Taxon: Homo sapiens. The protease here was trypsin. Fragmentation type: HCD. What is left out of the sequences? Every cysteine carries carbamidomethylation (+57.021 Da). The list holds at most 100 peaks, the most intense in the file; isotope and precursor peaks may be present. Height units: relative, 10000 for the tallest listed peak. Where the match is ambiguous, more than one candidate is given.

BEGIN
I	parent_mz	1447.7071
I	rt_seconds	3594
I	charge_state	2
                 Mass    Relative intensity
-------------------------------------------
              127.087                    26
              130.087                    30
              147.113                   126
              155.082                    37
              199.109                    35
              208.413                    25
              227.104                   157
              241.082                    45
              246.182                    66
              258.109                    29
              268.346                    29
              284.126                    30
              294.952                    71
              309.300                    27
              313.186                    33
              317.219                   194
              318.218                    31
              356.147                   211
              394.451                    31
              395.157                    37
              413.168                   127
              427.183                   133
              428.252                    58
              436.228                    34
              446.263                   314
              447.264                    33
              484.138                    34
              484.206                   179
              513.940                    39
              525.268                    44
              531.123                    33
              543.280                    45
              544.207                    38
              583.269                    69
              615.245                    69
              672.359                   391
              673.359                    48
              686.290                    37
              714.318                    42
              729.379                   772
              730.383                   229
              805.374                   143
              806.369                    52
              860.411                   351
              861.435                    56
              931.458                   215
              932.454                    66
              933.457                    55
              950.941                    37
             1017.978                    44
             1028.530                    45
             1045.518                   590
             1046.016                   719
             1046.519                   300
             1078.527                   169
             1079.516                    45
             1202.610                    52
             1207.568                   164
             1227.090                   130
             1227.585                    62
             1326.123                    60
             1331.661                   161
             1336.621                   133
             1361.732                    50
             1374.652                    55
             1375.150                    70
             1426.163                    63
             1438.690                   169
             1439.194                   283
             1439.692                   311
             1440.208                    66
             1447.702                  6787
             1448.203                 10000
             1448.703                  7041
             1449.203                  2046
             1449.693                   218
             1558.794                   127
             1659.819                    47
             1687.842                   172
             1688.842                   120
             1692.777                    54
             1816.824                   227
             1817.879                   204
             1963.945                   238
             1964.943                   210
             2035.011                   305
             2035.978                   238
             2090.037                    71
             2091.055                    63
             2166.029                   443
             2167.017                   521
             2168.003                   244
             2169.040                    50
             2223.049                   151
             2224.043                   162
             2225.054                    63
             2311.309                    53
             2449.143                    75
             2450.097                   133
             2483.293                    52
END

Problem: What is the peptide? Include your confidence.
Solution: IAQETFDAAVRENIEEFAMGPEEAVK
How sure: secure

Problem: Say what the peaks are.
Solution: 127.087 int(GP-CO), 130.087 y_1-NH3, 147.113 y_1, 155.082 int(GP), 199.109 int(PE-CO), 227.104 int(PE), 246.182 y_2, 258.109 int(QE), 284.126 int(GPE), 313.186 b_3, 317.219 y_3, 356.147 int(PEE), 413.168 int(GPEE), 427.183 int(PEEA), 428.252 y_4-H2O, 446.263 y_4, 447.264 y_4 iso1, 525.268 b_5-H2O, 543.280 b_5, 672.359 y_6, 673.359 y_6 iso1, 729.379 y_7, 730.383 y_7 iso1, 805.374 b_7, 931.458 y_9, 932.454 y_9 iso1, 933.457 y_9 iso2, 1045.518 y_19 2+, 1046.016 y_19 2+ iso1, 1046.519 y_19 2+ iso2, 1078.527 y_10, 1202.610 b_11, 1207.568 y_11, 1227.090 y_22 2+, 1227.585 y_22 2+ iso1, 1331.661 b_12, 1336.621 y_12, 1374.652 b_25 2+, 1375.150 b_25 2+ iso1, 1438.690 precursor-H2O 2+, 1439.194 precursor-H2O 2+ iso1, 1439.692 precursor-H2O 2+ iso2, 1447.702 precursor 2+, 1448.203 precursor 2+ iso1, 1448.703 precursor 2+ iso2, 1449.203 precursor 2+ iso3, 1558.794 b_14, 1687.842 b_15, 1688.842 b_15 iso1, 1692.777 y_15, 1963.945 b_17, 1964.943 b_17 iso1, 2090.037 y_19, 2091.055 y_19 iso1, 2166.029 b_19, 2167.017 b_19 iso1, 2168.003 b_19 iso2, 2223.049 b_20, 2224.043 b_20 iso1, 2225.054 b_20 iso2, 2449.143 b_22